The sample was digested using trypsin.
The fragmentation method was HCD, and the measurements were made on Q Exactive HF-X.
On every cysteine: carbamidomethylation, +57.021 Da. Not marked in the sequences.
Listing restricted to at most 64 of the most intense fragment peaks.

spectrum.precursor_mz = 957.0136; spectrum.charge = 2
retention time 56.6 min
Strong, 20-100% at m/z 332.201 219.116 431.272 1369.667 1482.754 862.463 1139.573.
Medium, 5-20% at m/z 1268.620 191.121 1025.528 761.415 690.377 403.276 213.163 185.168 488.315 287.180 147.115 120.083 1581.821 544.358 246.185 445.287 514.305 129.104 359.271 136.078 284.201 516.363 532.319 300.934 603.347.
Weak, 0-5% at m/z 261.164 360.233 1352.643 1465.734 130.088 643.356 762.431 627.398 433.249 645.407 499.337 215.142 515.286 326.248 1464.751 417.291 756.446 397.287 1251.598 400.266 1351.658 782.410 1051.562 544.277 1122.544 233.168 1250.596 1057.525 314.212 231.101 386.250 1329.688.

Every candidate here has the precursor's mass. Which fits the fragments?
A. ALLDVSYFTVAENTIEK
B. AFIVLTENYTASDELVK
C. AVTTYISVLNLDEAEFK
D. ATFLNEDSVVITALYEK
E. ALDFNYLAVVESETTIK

AFIVLTENYTASDELVK, listed as B. Matched ions (b and y): 1 for A, 19 for B, 1 for C, 2 for D and 1 for E.

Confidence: 99%
Fragment matches:
* 120.083 = immonium F
* 129.104 = y1-H2O
* 130.088 = y1-NH3
* 136.078 = immonium Y
* 147.115 = y1
* 185.168 = int(IV-CO)
* 191.121 = a2
* 213.163 = int(IV)
* 215.142 = int(LT)
* 219.116 = b2
* 231.101 = int(TE)
* 233.168 = int(FI-CO)
* 246.185 = y2
* 261.164 = int(FI)
* 314.212 = int(VLT)
* 326.248 = int(IVL)
* 332.201 = b3
* 359.271 = y3
* 360.233 = int(FIV)
* 403.276 = a4
* 431.272 = b4
* 488.315 = y4
* 516.363 = a5
* 544.358 = b5
* 603.347 = y5
* 627.398 = b6-H2O
* 645.407 = b6
* 690.377 = y6
* 756.446 = b7-H2O
* 761.415 = y7
* 782.410 = y14-H2O++
* 862.463 = y8
* 1025.528 = y9
* 1051.562 = b9
* 1122.544 = y10-NH3
* 1139.573 = y10
* 1251.598 = y11-NH3
* 1268.620 = y11
* 1351.658 = y12-H2O
* 1352.643 = y12-NH3
* 1369.667 = y12
* 1464.751 = y13-H2O
* 1465.734 = y13-NH3
* 1482.754 = y13
* 1581.821 = y14